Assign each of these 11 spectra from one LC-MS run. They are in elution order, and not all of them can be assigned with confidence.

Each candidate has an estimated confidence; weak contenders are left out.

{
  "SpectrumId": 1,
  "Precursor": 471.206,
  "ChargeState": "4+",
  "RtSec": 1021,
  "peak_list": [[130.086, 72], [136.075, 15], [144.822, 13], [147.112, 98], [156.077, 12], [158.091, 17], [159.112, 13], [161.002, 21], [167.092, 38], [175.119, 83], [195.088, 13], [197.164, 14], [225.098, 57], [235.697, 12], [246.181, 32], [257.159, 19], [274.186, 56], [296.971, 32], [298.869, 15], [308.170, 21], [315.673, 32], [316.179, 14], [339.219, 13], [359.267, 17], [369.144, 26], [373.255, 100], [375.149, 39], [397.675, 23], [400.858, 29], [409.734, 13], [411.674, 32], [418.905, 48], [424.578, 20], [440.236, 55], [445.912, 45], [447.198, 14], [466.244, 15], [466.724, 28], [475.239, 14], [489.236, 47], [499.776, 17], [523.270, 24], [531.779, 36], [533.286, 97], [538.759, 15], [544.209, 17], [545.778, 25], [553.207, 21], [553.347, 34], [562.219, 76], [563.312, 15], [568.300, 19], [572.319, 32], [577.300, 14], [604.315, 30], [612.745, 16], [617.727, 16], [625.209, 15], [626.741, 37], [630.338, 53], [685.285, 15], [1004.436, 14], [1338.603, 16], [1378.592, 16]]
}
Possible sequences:
* (+57.02)-HSHEHHADDEPC(+57.02)VVR 0.25
* HSHEH(+57.02)HADDEPC(+57.02)VVR 0.20
* HSH(+57.02)EHHADDEPC(+57.02)VVR 0.20
* H(+57.02)SHEHHADDEPC(+57.02)VVR 0.05
What each peak is (first sequence):
m/z 373.255: y3
m/z 533.286: y4
m/z 175.119: y1
m/z 562.219: b9++
m/z 274.186: y2
m/z 630.338: y5
m/z 375.149: b9+++
m/z 167.092: a1
m/z 626.741: b10++
m/z 411.674: b6++
m/z 315.673: y5++
m/z 553.207: b9-H2O++
m/z 257.159: y2-NH3
m/z 158.091: y1-NH3
m/z 617.727: b10-H2O++
m/z 685.285: b5
m/z 447.198: b7++
m/z 195.088: b1

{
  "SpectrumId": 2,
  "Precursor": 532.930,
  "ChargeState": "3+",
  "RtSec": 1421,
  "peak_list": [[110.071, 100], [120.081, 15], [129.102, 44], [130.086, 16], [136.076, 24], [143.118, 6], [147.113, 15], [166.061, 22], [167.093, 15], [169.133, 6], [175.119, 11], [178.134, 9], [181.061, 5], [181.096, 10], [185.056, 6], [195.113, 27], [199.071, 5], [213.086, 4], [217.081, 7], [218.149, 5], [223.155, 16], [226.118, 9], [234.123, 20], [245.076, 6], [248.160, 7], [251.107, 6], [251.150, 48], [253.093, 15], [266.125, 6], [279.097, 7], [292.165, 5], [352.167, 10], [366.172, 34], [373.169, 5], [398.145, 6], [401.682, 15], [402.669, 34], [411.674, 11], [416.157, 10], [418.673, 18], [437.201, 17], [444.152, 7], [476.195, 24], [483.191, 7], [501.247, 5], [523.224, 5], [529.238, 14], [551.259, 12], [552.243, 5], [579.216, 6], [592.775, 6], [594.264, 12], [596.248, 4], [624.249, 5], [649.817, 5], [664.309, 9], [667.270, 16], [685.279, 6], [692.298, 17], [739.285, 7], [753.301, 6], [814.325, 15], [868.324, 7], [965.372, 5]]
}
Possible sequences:
* (+57.02)-HQAEAHAAIDTFTK 0.45
* HQAE(+57.02)AHAAIDTFTK 0.20
* H(+57.02)QAEAHAAIDTFTK 0.05
What each peak is (first sequence):
m/z 110.071: H immonium
m/z 129.102: y1-H2O
m/z 437.201: b8++
m/z 130.086: y1-NH3
m/z 167.093: a1
m/z 147.113: y1
m/z 401.682: b7++
m/z 120.081: F immonium
m/z 551.259: b10++
m/z 594.264: b5
m/z 248.160: y2
m/z 592.775: b11-H2O++
m/z 523.224: b4

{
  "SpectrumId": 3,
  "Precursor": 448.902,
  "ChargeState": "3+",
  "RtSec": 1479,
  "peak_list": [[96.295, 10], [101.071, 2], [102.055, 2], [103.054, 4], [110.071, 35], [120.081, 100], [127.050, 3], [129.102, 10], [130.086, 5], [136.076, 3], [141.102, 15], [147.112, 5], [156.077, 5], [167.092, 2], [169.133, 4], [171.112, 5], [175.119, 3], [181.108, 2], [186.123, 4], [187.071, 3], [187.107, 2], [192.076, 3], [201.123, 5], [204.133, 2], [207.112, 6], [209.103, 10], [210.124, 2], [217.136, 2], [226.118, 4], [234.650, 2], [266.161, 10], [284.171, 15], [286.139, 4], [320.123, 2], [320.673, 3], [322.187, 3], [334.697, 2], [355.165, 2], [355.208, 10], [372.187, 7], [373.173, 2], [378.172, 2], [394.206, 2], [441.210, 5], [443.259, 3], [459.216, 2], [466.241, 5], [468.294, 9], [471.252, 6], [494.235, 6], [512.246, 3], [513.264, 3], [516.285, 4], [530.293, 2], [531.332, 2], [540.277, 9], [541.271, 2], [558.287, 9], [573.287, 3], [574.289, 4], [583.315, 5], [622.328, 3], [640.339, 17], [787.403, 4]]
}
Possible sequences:
* (+57.02)-KGEVSFGDIAHK 0.70
What each peak is:
m/z 120.081: F immonium
m/z 110.071: H immonium
m/z 640.339: y6
m/z 284.171: y2
m/z 266.161: y2-H2O
m/z 209.103: int. AH
m/z 355.208: y3
m/z 129.102: y1-H2O
m/z 558.287: b5
m/z 540.277: b5-H2O
m/z 468.294: y4
m/z 372.187: b3
m/z 471.252: b4
m/z 147.112: y1
m/z 130.086: y1-NH3
m/z 583.315: y5
m/z 286.139: int. GEV
m/z 787.403: y7
m/z 186.123: b1
m/z 226.118: b2-NH3
m/z 320.673: y6++
m/z 322.187: int. IAH
m/z 443.259: a4
m/z 187.071: int. GE
m/z 622.328: y6-H2O
m/z 394.206: y7++
m/z 187.107: int. VS
m/z 320.123: int. FGD
m/z 530.293: a5
m/z 373.173: b7-NH3++
m/z 102.055: E immonium
m/z 181.108: int. AH-CO
m/z 355.165: b3-NH3
m/z 234.650: y4++

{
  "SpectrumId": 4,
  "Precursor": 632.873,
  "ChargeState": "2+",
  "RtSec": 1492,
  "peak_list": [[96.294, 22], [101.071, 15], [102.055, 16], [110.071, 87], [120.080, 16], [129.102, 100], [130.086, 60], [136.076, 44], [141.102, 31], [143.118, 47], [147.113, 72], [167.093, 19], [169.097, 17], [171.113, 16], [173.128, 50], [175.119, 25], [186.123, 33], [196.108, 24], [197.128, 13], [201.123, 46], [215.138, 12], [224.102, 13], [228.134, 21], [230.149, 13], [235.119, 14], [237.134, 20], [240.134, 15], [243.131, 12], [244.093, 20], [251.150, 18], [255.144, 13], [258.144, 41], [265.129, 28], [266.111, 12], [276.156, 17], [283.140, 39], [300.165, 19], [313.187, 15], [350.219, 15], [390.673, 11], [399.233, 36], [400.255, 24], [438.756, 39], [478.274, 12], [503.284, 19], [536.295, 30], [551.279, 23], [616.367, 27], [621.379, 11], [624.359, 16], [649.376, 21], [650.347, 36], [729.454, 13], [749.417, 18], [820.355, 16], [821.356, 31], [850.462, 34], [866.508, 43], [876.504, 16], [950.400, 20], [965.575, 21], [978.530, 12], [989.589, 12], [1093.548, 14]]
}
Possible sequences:
* (+57.02)-NKVHIINLEK 0.65
* NK(+57.02)VHIINLEK 0.10
What each peak is (first sequence):
m/z 129.102: y1-H2O
m/z 110.071: H immonium
m/z 147.113: y1
m/z 130.086: y1-NH3
m/z 866.508: y7
m/z 258.144: y2-H2O
m/z 438.756: b7++
m/z 283.140: b2-NH3
m/z 399.233: b3
m/z 536.295: b4
m/z 616.367: y5
m/z 965.575: y8
m/z 649.376: b5
m/z 300.165: b2
m/z 503.284: y4
m/z 276.156: y2
m/z 876.504: b7
m/z 102.055: E immonium
m/z 624.359: p-NH3++
m/z 350.219: int. VHI
m/z 729.454: y6
m/z 478.274: int. HIIN
m/z 989.589: b8
m/z 621.379: a5

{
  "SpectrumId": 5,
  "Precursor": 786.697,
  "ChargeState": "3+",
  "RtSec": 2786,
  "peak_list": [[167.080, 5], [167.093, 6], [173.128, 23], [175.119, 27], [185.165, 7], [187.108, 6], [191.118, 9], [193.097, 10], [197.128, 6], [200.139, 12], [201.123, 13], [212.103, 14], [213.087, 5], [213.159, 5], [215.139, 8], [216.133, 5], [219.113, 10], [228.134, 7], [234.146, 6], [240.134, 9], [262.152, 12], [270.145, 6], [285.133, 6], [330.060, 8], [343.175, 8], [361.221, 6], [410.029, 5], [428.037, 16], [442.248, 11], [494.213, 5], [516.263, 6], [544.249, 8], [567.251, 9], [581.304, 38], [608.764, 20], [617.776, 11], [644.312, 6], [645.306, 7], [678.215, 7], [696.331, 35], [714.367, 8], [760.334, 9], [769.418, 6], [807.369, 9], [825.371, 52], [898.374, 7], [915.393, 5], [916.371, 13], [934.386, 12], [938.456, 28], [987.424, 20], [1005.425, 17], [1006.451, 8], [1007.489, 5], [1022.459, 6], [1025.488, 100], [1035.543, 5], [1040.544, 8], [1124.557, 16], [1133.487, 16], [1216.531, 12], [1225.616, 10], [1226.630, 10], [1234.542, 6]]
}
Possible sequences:
* FASTHTDSSAQTVSLED(+57.02)YVSR 0.35
What each peak is:
m/z 1025.488: y8
m/z 825.371: y6
m/z 696.331: y5
m/z 938.456: y7
m/z 175.119: y1
m/z 173.128: int. TV-CO
m/z 608.764: b12-H2O++
m/z 987.424: b10-H2O
m/z 1005.425: b10
m/z 1133.487: b11
m/z 1124.557: y9
m/z 916.371: b9-H2O
m/z 201.123: int. TV
m/z 1216.531: b12-H2O
m/z 934.386: b9
m/z 262.152: y2
m/z 617.776: b12++
m/z 1226.630: y10 isotope
m/z 1225.616: y10
m/z 219.113: b2
m/z 807.369: y6-H2O
m/z 760.334: b7
m/z 191.118: a2
m/z 567.251: b11++
m/z 544.249: b5
m/z 645.306: b6
m/z 187.108: int. VS
m/z 361.221: y3
m/z 1234.542: b12
m/z 494.213: b10-H2O++
m/z 1007.489: y8-H2O

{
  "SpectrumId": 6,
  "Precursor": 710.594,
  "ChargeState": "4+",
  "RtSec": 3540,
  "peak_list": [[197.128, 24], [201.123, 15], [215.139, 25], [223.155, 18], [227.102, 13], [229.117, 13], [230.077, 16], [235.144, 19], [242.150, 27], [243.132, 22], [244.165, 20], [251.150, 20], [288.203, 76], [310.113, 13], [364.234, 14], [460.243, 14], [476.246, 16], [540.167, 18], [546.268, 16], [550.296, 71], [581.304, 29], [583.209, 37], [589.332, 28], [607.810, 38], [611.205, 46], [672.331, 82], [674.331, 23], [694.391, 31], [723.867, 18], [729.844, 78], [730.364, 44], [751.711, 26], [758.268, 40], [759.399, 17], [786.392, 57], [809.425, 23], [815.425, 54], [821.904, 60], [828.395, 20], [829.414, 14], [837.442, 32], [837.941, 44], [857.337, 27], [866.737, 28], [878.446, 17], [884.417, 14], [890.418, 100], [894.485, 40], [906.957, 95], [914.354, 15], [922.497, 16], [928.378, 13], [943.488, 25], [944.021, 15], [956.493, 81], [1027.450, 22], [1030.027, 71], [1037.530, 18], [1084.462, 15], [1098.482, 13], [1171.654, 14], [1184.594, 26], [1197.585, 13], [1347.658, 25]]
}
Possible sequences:
* GLADDDH(+57.02)FVGLAIDEDRQPELTAER 0.50
* GLADDD(+57.02)HFVGLAIDEDRQPELTAER 0.05
* GLAD(+57.02)DDHFVGLAIDEDRQPELTAER 0.05
* GLADD(+57.02)DHFVGLAIDEDRQPELTAER 0.05
What each peak is (first sequence):
m/z 890.418: y23+++
m/z 906.957: y16++
m/z 672.331: y11++
m/z 956.493: y17++
m/z 729.844: y12++
m/z 550.296: y9++
m/z 1030.027: y18++
m/z 821.904: y14++
m/z 786.392: y13++
m/z 815.425: y7
m/z 607.810: y10++
m/z 589.332: y5
m/z 866.737: y22+++
m/z 242.150: b3
m/z 751.711: y19+++
m/z 215.139: int. LT
m/z 943.488: y8
m/z 197.128: int. LT-H2O
m/z 243.132: int. EL
m/z 1027.450: b9
m/z 828.395: y21+++
m/z 540.167: int. DDDH(+57.02)
m/z 878.446: y15++
m/z 476.246: y4
m/z 1084.462: b10
m/z 201.123: int. ID-CO
m/z 928.378: b8
m/z 227.102: int. PE
m/z 1197.585: y10-NH3
m/z 310.113: int. DH(+57.02)
m/z 229.117: int. ID

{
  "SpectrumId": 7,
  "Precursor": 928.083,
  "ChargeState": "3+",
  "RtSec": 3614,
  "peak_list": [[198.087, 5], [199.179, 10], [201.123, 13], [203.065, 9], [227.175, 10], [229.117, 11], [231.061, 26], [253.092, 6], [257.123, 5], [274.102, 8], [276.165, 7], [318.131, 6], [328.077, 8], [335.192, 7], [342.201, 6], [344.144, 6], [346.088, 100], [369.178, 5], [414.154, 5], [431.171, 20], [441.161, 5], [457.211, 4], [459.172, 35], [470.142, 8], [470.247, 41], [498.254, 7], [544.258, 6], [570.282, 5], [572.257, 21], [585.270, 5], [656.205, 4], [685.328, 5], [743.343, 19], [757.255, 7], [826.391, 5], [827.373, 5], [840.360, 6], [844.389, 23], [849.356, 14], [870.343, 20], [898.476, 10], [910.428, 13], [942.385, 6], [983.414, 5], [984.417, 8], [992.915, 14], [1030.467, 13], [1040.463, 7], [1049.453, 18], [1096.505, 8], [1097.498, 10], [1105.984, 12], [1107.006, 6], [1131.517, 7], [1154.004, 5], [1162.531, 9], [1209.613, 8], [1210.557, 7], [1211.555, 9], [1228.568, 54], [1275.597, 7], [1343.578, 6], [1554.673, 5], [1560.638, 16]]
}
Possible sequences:
* DDDILILTADHGC(+57.02)DPTWTGTDH(+57.02)TR 0.90
What each peak is:
m/z 346.088: b3
m/z 1228.568: y10
m/z 470.247: y3
m/z 459.172: b4
m/z 231.061: b2
m/z 844.389: y7
m/z 572.257: b5
m/z 743.343: y6
m/z 1049.453: y18++
m/z 1560.638: y13
m/z 849.356: y14++
m/z 992.915: y17++
m/z 1030.467: y8
m/z 201.123: int. DI-CO
m/z 1105.984: y19++
m/z 229.117: int. DI
m/z 227.175: int. IL
m/z 199.179: int. IL-CO
m/z 1162.531: y20++
m/z 203.065: a2
m/z 1211.555: y10-NH3
m/z 470.142: int. DHGC(+57.02)
m/z 274.102: int. GTD
m/z 328.077: b3-H2O
m/z 1210.557: y10-H2O
m/z 1131.517: y9
m/z 276.165: y2
m/z 544.258: a5
m/z 942.385: y16++
m/z 344.144: int. DDI
m/z 840.360: y14-H2O++
m/z 253.092: int. DH
m/z 342.201: int. DIL
m/z 1554.673: b14
m/z 585.270: y4
m/z 827.373: y7-NH3
m/z 441.161: b4-H2O

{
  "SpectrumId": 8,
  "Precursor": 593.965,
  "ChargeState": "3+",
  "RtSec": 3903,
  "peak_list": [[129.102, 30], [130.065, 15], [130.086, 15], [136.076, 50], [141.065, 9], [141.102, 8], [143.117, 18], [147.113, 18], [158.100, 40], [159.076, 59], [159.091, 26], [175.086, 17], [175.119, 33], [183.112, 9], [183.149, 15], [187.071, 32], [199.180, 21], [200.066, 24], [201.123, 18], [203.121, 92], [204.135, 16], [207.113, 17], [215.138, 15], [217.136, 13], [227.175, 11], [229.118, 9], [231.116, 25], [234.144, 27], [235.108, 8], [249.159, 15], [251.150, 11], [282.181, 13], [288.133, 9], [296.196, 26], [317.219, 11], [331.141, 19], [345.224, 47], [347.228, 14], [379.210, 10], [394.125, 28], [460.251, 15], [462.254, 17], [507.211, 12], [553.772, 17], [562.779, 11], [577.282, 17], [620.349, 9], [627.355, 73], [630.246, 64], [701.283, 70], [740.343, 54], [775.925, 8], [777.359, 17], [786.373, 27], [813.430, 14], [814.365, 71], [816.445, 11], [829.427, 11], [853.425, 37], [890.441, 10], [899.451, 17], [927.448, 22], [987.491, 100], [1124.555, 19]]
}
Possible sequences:
* (+57.02)-DRGEDALIIYDDLSK 0.40
* D(+57.02)RGEDALIIYDDLSK 0.10
* DRGED(+57.02)ALIIYDDLSK 0.10
* DRGE(+57.02)DALIIYDDLSK 0.05
What each peak is (first sequence):
m/z 814.365: b7
m/z 701.283: b6
m/z 630.246: b5
m/z 740.343: y6
m/z 136.076: Y immonium
m/z 853.425: y7
m/z 129.102: y1-H2O
m/z 394.125: int. YDD
m/z 786.373: a7
m/z 234.144: y2
m/z 927.448: b8
m/z 147.113: y1
m/z 462.254: y4
m/z 899.451: a8
m/z 577.282: y5
m/z 130.086: y1-NH3
m/z 347.228: y3
m/z 507.211: int. IYDD
m/z 890.441: p++

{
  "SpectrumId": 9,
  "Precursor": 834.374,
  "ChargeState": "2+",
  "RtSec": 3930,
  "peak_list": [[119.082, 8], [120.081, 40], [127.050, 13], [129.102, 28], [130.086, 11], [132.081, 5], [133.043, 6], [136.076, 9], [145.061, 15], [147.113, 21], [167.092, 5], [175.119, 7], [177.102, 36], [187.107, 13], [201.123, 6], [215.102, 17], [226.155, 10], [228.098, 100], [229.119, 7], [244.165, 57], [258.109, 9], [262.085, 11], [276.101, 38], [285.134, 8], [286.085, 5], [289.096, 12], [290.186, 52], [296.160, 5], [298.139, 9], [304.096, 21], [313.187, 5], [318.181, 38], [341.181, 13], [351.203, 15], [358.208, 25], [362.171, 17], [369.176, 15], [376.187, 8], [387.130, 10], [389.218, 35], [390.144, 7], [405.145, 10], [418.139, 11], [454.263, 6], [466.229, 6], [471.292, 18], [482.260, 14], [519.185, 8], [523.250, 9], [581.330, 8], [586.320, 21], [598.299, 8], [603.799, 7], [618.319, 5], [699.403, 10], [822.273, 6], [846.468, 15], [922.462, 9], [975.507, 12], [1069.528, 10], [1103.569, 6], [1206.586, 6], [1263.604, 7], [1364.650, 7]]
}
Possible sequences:
* (+57.02)-DMTC(+57.02)QEFIDLNPK 0.55
* D(+57.02)MTC(+57.02)QEFIDLNPK 0.10
* DM(+57.02)TC(+57.02)QEFIDLNPK 0.10
What each peak is (first sequence):
m/z 244.165: y2
m/z 120.081: F immonium
m/z 276.101: a2
m/z 129.102: y1-H2O
m/z 358.208: y3
m/z 304.096: b2
m/z 586.320: y5
m/z 147.113: y1
m/z 471.292: y4
m/z 145.061: a1
m/z 846.468: y7
m/z 341.181: y3-NH3
m/z 975.507: y8
m/z 130.086: y1-NH3
m/z 418.139: int. C(+57.02)QE
m/z 226.155: y2-H2O
m/z 387.130: b3-H2O
m/z 405.145: b3
m/z 699.403: y6
m/z 376.187: int. FID
m/z 519.185: int. TC(+57.02)QE
m/z 390.144: int. TC(+57.02)Q
m/z 1263.604: y10
m/z 1364.650: y11
m/z 1103.569: y9
m/z 133.043: C(cam) immonium
m/z 822.273: b6
m/z 454.263: y4-NH3
m/z 286.085: b2-H2O

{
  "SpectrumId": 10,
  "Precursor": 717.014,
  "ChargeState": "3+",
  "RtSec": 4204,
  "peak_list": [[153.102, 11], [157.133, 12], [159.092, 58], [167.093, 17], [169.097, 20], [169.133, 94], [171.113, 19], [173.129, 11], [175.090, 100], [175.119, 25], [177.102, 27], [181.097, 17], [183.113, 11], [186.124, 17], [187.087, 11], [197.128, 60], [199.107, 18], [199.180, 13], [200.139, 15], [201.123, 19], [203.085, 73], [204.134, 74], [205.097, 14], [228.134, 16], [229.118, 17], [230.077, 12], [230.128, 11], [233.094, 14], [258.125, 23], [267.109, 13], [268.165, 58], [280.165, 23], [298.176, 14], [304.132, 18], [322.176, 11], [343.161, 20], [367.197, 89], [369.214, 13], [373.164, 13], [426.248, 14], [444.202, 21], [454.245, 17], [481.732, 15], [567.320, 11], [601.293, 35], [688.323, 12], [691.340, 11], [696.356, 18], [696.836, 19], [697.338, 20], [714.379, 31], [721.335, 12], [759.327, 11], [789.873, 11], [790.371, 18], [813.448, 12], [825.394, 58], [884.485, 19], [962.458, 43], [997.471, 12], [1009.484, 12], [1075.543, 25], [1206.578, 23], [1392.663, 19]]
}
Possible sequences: no confident match

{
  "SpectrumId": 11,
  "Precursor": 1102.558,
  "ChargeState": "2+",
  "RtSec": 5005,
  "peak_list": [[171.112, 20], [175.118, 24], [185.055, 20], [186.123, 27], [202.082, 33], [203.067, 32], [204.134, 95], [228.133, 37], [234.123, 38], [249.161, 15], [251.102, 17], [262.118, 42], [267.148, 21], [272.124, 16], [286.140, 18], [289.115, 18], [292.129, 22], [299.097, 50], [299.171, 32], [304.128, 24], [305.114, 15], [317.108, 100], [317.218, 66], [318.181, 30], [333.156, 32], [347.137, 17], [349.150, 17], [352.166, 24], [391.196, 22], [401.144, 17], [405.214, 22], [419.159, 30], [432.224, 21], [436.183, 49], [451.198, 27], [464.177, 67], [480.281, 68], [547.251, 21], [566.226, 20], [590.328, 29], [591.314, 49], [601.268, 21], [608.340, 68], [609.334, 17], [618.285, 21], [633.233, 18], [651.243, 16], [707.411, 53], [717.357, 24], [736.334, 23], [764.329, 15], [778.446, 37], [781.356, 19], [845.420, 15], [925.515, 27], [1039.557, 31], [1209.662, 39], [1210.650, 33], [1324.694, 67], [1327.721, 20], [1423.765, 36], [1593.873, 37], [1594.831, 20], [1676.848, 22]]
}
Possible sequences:
* NSN(+0.98)FFGLVDGLNFAVQYLGK 0.50
* N(+0.98)SNFFGLVDGLNFAVQYLGK 0.50
What each peak is (first sequence):
m/z 317.108: b3
m/z 204.134: y2
m/z 608.340: y5
m/z 480.281: y4
m/z 464.177: b4
m/z 1324.694: y12
m/z 317.218: y3
m/z 707.411: y6
m/z 299.097: b3-H2O
m/z 436.183: a4
m/z 591.314: y5-NH3
m/z 262.118: int. NF
m/z 1209.662: y11
m/z 234.123: int. NF-CO
m/z 778.446: y7
m/z 228.133: int. LN
m/z 1593.873: y15
m/z 1423.765: y13
m/z 202.082: b2
m/z 299.171: int. AVQ
m/z 203.067: int. SN(+0.98)
m/z 333.156: int. NFA
m/z 1039.557: y9
m/z 318.181: int. FGL
m/z 925.515: y8
m/z 186.123: y2-H2O
m/z 352.166: int. FFG
m/z 292.129: int. QY
m/z 391.196: int. VQY
m/z 405.214: int. QYL
m/z 432.224: int. GLNF
m/z 171.112: int. GL
m/z 185.055: b2-NH3
m/z 781.356: b7
m/z 286.140: int. DGL
m/z 289.115: a3
m/z 272.124: int. VDG
m/z 651.243: b6-NH3
m/z 764.329: b7-NH3

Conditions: Sample: Escherichia coli. The peptides come from proteins digested with trypsin. How were the spectra acquired? On Q Exactive, using HCD.